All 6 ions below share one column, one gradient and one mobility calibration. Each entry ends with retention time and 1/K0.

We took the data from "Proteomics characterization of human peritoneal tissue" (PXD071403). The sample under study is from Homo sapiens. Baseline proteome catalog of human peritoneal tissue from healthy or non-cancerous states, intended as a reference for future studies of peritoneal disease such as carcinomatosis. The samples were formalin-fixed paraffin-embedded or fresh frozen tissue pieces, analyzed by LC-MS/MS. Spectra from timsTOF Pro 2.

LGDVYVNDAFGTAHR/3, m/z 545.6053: 19.6 min, 1/K0 0.807
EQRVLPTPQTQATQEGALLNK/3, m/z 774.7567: 18.1 min, 1/K0 0.911
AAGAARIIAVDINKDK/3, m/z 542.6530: 13.2 min, 1/K0 0.835
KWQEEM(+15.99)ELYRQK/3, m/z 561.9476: 9.2 min, 1/K0 0.796
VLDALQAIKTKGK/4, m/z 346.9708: 14.0 min, 1/K0 0.695
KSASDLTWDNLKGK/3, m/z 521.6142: 12.4 min, 1/K0 0.813